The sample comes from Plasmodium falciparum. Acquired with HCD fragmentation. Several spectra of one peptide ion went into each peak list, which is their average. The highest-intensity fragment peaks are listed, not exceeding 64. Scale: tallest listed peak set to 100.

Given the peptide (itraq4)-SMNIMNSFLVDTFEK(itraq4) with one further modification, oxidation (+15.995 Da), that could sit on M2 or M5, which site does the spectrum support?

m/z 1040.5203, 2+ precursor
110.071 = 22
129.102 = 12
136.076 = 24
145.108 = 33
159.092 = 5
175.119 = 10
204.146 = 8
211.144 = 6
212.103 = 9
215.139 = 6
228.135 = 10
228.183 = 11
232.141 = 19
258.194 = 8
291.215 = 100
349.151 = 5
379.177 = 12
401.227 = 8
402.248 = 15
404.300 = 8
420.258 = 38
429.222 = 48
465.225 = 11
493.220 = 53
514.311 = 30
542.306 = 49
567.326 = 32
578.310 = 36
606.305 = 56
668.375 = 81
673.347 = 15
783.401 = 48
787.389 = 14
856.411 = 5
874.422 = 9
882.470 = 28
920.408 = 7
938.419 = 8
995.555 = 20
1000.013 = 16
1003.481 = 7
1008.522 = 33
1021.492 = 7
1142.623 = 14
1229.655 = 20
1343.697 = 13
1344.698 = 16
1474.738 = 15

It is on M2, making the peptide (itraq4)-SM(ox)NIMNSFLVDTFEK(itraq4). M2, not M5, is consistent with b2 at 379.177, b3 at 493.220 and y11 at 1474.738.

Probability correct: 0.99
Peak identities: 291.215 (y1 +K(itraq4)); 420.258 (y2 +E); 567.326 (y3 +F); 668.375 (y4 +T); 783.401 (y5 +D); 882.470 (y6 +V); 995.555 (y7 +L); 1142.623 (y8 +F); 1229.655 (y9 +S); 1343.697 (y10 +N); 1474.738 (y11 +M); 232.141 (b1 +(itraq4)-S); 379.177 (b2 +M(ox)); 493.220 (b3 +N); 606.305 (b4 +I); 938.419 (b7 +MNS); 402.248 (y2-H2O); 429.222 (b3-CH4SO); 542.306 (b4-CH4SO); 673.347 (b5-CH4SO); 787.389 (b6-CH4SO); 874.422 (b7-CH4SO); 920.408 (b7-H2O); 1021.492 (b8-CH4SO); 204.146 (a1); 465.225 (a3); 578.310 (a4); 1008.522 (precursor-CH4SO^2); 228.135 (internal NI); 349.151 (internal NSF); 145.108 (whole tag); 1344.698 (y10 13C)